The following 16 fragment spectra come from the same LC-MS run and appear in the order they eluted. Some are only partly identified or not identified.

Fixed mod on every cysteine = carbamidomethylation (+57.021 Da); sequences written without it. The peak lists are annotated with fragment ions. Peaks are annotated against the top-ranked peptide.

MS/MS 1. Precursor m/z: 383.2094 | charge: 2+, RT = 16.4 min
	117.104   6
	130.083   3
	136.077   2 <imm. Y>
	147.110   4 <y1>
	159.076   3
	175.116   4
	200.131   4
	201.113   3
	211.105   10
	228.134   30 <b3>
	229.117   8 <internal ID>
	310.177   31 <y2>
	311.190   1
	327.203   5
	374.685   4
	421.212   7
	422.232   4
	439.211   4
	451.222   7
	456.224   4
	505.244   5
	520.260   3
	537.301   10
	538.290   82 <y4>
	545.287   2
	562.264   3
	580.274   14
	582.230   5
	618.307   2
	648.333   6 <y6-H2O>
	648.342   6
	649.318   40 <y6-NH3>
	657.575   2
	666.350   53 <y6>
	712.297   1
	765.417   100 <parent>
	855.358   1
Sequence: VAGIDYK - 85%
Mods: none | Mass error: -3.4 ppm

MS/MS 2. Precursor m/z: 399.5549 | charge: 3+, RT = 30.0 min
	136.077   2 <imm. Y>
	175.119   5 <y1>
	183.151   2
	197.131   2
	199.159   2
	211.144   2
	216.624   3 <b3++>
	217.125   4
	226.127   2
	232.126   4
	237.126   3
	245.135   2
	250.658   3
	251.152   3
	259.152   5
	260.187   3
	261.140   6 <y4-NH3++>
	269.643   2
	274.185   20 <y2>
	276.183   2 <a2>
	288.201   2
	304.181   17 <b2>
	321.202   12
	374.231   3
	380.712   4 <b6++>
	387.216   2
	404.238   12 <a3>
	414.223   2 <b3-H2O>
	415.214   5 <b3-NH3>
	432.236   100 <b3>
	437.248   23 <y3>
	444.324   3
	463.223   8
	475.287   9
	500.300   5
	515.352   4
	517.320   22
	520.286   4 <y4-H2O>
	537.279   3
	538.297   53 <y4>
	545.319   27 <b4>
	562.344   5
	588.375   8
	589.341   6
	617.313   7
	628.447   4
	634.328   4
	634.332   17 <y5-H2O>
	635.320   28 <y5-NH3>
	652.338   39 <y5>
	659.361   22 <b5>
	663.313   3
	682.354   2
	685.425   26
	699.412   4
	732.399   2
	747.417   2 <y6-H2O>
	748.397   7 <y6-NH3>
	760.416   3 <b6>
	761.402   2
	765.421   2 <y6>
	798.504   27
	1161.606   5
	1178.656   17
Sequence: RFQINTYVR - 99%
Mods: none | Mass error: -2.8 ppm

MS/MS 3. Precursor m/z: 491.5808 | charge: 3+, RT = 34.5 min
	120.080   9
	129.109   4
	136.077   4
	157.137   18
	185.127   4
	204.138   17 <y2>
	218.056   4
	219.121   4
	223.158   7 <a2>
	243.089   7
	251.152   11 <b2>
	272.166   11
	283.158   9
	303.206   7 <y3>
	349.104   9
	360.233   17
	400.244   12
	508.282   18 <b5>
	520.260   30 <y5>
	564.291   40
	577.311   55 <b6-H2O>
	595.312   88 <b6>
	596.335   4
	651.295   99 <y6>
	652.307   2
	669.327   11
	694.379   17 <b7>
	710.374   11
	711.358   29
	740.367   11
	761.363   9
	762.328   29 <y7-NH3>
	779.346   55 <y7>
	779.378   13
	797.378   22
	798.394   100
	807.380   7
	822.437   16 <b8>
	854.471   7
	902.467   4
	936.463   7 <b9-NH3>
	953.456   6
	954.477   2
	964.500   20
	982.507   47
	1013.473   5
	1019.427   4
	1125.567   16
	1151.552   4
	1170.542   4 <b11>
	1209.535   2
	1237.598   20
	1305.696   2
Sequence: HLSLGSVQMCGVGK - 99%
Mods: only the fixed ones | Mass error: -4.7 ppm

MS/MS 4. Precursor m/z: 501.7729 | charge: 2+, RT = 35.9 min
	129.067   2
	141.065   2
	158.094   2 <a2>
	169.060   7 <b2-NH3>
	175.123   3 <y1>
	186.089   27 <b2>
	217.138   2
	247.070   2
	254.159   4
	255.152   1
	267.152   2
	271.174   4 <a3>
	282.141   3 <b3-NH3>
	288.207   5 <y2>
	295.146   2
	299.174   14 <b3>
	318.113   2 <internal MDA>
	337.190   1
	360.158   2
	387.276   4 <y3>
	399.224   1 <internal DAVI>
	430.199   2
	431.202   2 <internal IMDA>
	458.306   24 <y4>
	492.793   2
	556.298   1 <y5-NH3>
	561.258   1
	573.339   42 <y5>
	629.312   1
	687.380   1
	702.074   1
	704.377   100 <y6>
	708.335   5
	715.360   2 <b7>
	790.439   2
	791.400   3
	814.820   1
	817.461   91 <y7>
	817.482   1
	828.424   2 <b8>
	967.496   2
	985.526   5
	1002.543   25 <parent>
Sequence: GQIMDAVIR - 99%
Mods: none | Mass error: -1.5 ppm

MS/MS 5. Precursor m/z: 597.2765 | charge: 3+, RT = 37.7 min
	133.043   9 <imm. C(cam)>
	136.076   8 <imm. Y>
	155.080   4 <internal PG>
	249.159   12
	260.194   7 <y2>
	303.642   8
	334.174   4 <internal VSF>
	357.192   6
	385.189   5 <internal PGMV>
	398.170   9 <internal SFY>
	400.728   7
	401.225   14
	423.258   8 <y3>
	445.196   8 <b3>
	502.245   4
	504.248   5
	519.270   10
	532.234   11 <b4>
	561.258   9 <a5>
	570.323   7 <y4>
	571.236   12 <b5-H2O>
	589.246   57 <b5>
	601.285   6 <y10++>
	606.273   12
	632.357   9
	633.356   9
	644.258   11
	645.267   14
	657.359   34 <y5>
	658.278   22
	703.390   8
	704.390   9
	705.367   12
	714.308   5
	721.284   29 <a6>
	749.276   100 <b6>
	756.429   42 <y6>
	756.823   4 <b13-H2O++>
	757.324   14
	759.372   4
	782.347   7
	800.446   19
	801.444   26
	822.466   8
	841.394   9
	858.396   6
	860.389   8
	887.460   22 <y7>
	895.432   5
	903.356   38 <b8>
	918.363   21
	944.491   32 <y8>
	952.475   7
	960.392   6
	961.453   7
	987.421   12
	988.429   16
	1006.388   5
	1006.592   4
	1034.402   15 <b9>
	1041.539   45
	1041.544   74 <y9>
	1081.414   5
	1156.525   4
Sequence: RQCSGCPGMVSFYIK - 99%
Mods: only the fixed ones | Mass error: -1.8 ppm

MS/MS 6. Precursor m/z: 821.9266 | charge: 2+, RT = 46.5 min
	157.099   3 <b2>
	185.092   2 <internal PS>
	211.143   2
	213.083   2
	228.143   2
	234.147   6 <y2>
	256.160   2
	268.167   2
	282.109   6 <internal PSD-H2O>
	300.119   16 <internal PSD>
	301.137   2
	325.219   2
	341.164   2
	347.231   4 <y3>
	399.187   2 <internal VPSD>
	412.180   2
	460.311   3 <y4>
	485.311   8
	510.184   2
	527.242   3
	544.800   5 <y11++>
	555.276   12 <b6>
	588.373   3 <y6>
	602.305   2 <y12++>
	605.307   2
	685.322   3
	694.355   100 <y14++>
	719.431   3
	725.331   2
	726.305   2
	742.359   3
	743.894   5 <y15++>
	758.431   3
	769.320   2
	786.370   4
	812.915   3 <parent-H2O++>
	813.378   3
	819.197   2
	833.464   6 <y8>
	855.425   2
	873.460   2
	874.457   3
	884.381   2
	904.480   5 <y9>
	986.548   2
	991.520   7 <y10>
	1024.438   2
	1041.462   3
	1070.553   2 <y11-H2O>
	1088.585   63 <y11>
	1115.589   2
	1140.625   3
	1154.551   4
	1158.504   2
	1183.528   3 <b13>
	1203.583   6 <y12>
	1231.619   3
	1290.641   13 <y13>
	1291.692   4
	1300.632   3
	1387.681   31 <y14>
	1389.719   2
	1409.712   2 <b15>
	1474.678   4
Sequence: VGVPSDPSANMGALISK - 99%
Mods: none | Mass error: -0.6 ppm

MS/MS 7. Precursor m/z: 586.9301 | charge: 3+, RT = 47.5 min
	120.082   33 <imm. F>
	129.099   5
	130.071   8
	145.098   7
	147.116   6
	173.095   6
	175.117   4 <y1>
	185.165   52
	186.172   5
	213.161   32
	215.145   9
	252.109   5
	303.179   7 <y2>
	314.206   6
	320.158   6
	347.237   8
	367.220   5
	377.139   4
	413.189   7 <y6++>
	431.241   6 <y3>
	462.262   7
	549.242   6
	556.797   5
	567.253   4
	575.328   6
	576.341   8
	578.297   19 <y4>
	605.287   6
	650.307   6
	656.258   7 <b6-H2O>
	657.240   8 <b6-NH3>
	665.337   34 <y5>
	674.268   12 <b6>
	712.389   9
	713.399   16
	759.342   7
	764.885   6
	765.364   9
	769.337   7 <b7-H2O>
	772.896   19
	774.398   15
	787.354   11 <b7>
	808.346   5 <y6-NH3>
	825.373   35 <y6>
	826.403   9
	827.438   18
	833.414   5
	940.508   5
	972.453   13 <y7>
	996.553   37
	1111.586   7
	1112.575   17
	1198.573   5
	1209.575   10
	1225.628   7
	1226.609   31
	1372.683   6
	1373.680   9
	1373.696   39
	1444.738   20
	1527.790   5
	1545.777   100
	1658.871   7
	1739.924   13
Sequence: QASEEELFCSFQQR - 99%
Mods: only the fixed ones | Mass error: +0.3 ppm

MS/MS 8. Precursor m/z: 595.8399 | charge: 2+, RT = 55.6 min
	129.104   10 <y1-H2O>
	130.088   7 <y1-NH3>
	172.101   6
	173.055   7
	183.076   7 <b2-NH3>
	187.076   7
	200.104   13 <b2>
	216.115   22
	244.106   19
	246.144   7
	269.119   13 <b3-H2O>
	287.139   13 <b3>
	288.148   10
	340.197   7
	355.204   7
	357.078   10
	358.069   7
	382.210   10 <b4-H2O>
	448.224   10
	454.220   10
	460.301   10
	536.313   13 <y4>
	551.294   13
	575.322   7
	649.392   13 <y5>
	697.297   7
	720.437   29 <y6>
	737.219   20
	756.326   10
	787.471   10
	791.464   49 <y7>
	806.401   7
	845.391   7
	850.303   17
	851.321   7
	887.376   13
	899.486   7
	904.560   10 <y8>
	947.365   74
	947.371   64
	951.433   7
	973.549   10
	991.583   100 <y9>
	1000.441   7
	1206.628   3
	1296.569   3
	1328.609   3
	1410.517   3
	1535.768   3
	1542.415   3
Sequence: AQSLAALFLEK - 99%
Mods: none | Mass error: -4.6 ppm

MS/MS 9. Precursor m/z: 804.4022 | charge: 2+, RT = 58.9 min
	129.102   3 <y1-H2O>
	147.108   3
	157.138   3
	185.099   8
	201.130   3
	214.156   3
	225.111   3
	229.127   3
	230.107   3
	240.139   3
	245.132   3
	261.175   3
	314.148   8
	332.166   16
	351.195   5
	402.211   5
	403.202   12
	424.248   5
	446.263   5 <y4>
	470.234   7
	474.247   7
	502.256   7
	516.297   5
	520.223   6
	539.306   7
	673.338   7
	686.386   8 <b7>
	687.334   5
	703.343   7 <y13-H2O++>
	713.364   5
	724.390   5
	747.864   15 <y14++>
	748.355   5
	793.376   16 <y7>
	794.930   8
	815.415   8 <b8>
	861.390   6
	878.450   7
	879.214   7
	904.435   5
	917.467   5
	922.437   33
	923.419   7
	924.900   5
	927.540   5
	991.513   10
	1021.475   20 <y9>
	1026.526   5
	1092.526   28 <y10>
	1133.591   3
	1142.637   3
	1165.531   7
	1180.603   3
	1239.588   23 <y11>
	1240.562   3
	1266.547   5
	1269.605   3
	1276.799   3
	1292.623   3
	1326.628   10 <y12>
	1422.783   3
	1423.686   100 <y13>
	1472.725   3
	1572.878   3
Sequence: IAPSFAVESMEDALK - 99%
Mods: none | Mass error: -0.9 ppm

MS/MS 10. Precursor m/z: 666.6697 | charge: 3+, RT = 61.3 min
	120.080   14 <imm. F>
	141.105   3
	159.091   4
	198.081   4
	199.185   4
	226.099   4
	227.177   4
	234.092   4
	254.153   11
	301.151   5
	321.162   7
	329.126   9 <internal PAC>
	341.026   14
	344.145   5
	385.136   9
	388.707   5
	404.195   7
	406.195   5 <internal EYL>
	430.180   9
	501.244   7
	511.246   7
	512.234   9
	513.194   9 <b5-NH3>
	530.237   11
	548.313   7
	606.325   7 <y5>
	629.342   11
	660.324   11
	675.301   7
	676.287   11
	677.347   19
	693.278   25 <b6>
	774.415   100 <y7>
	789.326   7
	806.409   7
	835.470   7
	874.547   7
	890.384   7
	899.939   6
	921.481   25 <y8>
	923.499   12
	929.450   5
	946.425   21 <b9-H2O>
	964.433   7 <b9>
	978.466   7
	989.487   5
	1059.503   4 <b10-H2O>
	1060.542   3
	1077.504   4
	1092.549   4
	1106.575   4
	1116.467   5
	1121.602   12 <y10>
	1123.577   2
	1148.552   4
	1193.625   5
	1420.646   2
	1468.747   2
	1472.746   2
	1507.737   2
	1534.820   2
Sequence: QSNAEYLASLFPACTVVK - 90%
Mods: only the fixed ones | Mass error: -2.8 ppm

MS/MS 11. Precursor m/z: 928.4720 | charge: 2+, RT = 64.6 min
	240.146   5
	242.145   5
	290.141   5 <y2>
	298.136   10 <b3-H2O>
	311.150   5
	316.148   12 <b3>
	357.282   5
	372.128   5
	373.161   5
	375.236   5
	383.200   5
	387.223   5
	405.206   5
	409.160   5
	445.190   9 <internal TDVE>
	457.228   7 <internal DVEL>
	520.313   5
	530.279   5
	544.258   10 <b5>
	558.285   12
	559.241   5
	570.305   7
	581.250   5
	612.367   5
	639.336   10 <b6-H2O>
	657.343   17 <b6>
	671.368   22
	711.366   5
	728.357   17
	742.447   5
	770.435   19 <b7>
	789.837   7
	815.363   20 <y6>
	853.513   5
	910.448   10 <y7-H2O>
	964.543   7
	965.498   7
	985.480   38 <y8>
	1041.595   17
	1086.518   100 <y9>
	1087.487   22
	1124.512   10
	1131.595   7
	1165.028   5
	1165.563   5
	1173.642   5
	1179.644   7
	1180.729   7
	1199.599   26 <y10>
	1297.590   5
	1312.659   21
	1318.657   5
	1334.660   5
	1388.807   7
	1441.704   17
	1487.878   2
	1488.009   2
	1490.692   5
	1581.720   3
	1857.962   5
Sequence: VTDVELITGLSFYQDR - 99%
Mods: none | Mass error: -3.7 ppm

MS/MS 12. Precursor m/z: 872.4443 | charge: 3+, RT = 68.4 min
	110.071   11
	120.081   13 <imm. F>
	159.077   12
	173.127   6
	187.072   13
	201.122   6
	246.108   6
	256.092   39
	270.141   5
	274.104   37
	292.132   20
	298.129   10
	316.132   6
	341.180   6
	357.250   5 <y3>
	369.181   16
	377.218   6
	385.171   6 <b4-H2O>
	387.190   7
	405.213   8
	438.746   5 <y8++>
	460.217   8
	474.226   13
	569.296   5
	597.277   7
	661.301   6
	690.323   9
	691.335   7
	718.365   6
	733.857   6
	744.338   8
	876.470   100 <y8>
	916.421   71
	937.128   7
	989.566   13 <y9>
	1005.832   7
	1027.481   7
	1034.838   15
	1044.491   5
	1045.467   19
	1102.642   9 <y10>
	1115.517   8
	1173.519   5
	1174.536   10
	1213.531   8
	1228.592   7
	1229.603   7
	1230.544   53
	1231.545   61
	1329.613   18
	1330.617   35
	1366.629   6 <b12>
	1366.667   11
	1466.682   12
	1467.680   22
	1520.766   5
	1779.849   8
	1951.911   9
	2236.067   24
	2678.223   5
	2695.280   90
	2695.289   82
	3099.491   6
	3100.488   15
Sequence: ESVSYLESQQNTFLIPTSFSPLK - 60%
Probable second peptide in the scan: DASLSGFLPSFQHFATQAIHVGQEPEQWNSR, 4+, precursor 871.92. Ions: b2 187.072, b3 274.104, b4 387.190, y7 916.421, y8 1045.467, y10 1230.544, y11 1329.613, y12 1466.682

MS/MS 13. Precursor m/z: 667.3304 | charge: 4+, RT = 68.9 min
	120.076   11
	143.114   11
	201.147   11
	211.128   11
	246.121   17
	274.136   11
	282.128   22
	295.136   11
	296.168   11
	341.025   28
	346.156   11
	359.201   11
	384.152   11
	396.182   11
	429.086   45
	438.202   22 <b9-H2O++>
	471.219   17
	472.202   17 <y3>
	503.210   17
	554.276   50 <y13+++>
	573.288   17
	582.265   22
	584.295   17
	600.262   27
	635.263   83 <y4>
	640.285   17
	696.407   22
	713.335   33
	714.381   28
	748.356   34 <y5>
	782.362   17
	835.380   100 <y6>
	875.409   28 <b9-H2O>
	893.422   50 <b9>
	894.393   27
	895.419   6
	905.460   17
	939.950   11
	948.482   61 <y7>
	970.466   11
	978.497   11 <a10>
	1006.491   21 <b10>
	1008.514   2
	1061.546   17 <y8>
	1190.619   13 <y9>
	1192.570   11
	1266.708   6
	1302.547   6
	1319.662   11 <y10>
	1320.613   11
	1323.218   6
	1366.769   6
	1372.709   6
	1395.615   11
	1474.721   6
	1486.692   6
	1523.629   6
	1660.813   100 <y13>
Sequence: GSHIPENTGIPLMEELISIYCHR - 90%
Mods: only the fixed ones | Mass error: -2.5 ppm

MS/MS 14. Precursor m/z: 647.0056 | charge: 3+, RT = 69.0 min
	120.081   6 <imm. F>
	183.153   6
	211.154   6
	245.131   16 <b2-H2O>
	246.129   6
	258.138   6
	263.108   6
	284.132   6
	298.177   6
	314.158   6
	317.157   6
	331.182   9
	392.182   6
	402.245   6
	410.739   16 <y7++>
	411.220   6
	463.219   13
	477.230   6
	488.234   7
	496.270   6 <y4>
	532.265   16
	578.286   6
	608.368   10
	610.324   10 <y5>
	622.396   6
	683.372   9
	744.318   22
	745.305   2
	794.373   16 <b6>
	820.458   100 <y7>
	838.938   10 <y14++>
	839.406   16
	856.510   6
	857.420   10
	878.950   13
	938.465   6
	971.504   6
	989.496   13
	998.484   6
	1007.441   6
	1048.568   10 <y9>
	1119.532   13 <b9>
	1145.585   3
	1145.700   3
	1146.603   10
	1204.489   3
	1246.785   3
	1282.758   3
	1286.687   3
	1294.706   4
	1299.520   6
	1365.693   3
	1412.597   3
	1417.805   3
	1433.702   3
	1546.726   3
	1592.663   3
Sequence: VYPFWTPDIPLNSYVK - 90%
Mods: none | Mass error: +1.2 ppm

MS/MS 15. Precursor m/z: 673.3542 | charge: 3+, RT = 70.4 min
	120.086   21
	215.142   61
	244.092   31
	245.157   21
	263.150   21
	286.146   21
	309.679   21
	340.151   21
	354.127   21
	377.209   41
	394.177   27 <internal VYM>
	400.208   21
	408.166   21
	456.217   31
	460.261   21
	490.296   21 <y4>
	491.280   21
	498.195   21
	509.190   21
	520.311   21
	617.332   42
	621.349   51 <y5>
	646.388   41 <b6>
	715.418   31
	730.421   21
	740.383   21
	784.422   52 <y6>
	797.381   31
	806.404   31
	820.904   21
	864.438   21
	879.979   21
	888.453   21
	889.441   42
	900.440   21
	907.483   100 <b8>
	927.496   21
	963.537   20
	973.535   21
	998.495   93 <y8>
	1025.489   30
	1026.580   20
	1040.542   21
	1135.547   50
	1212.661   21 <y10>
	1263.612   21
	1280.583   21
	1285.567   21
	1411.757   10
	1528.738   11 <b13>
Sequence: LPQPPICTIDVYMIMVK - 90%
Mods: only the fixed ones | Mass error: -2.1 ppm

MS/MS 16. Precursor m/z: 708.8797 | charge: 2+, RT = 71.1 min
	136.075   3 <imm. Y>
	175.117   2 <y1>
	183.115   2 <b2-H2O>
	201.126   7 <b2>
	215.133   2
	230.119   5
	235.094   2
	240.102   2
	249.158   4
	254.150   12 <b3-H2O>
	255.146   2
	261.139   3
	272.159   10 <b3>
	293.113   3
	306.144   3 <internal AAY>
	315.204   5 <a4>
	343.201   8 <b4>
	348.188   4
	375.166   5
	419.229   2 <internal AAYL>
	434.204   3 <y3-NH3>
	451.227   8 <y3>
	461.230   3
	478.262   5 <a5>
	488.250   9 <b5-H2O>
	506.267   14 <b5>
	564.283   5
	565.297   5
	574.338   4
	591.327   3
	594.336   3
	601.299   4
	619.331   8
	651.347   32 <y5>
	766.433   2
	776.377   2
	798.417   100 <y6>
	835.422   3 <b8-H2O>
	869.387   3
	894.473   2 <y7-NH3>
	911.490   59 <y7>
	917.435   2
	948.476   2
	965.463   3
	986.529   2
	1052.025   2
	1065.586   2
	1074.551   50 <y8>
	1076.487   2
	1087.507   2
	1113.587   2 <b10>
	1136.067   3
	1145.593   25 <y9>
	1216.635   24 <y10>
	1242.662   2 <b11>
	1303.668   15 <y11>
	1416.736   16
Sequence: LSAAYLFSLFER - 99%
Mods: none | Mass error: -0.0 ppm

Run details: Protease: trypsin.